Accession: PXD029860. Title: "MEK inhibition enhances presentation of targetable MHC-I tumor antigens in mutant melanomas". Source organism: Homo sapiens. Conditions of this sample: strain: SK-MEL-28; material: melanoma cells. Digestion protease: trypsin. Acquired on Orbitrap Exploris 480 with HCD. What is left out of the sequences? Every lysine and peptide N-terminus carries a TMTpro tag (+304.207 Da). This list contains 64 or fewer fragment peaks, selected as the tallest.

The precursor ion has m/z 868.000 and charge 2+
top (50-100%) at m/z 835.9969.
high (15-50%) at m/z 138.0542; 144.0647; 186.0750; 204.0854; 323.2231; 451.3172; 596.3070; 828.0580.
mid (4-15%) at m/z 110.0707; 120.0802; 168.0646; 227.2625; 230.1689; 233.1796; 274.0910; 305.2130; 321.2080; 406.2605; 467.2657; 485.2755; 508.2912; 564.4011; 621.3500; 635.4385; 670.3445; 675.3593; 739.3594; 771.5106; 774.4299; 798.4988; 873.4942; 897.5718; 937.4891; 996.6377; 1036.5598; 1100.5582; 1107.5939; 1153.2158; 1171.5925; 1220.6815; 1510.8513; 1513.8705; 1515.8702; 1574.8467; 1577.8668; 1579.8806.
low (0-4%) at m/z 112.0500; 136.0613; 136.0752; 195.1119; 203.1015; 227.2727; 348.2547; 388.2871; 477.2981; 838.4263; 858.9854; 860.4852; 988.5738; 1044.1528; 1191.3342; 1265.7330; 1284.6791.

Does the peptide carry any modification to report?
Yes. The peptide carries the following: oxidation on M3.

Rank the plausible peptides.
TAM[Oxidation]DVVYALK
Conf.: near certain, 99%

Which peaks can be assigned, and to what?
  835.9969 precursor-CH4SO 2+
  451.3172 y1
  798.4988 y4
  635.4385 y3
  305.2130 intact tag
  564.4011 y2
  406.2605 b1
  937.4891 b6
  1107.5939 b8-CH4SO
  675.3593 b4-CH4SO
  873.4942 b6-CH4SO
  897.5718 y5
  739.3594 b4
  996.6377 y6
  774.4299 b5-CH4SO
  1171.5925 b8
  1220.6815 b9-CH4SO
  1100.5582 b7
  1036.5598 b7-CH4SO
  838.4263 b5
  477.2981 b2
  136.0752 immonium Y
  1265.7330 y9-CH4SO
  858.9854 precursor-H2O 2+
  1284.6791 b9